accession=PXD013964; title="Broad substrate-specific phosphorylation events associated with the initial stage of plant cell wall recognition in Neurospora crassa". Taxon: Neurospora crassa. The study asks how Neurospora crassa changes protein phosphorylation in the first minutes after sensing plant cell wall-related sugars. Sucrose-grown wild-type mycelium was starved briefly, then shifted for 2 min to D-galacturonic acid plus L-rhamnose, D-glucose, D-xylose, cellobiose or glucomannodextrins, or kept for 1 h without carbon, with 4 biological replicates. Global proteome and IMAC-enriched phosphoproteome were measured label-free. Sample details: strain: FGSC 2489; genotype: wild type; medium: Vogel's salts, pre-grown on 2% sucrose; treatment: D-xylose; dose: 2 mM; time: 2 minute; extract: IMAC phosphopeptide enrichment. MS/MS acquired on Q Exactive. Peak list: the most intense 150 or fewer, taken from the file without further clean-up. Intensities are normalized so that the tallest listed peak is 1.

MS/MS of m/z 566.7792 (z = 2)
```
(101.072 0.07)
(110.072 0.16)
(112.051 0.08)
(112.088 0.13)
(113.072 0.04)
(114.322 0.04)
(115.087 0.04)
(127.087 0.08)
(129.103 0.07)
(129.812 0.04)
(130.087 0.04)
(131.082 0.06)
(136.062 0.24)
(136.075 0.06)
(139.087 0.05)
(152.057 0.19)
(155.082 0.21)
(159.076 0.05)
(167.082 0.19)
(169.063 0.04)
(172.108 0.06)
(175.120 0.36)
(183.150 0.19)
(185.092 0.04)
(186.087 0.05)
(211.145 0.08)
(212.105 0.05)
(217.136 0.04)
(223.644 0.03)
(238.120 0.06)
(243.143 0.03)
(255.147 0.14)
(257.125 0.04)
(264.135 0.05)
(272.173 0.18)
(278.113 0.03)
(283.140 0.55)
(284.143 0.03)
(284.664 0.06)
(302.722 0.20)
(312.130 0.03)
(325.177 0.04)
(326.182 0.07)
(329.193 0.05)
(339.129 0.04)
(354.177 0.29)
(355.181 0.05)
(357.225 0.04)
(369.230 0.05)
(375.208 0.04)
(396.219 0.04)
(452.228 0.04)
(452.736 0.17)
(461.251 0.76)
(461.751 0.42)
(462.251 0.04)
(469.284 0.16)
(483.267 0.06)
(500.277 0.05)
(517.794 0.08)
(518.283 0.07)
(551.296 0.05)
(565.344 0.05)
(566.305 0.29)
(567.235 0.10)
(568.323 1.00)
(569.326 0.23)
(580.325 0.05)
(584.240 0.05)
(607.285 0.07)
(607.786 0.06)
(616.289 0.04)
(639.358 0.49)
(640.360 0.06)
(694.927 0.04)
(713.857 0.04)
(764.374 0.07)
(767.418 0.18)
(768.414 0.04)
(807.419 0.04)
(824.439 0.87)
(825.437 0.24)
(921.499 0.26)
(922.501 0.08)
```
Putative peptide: IPGQAPNLS(ph)R (confidence 0.99)
Formula: C45H78N15O17P; Precursor mass error: +0.1 ppm; Stretches of unproven order: I1-P2, G3-Q4, A5-S9
Ion assignments: imm(Q) (101.072), imm(R-17) (112.088), int. PG-28 (127.087), int. PG (155.082), y1 (175.120), a2 (183.150), int. GQ (186.087), b2 (211.145), int. PN (212.105), int. GQA (257.125), int. PGQ (283.140), int. PGQ isotope (284.143), y5-98^2+ (284.664), int. PGQA (354.177), int. PGQA isotope (355.181), y3-98 (357.225), b4 (396.219), y9-98^2+ (461.251), y9-98^2+ isotope (461.751), y9-98^2+ 2nd isotope (462.251), prec-98^2+ (517.794), y6-98 (639.358), y6-98 isotope (640.360), y7-98 (767.418), y7-98 isotope (768.414), y8-98 (824.439), y8-98 isotope (825.437), y9-98 (921.499), y9-98 isotope (922.501)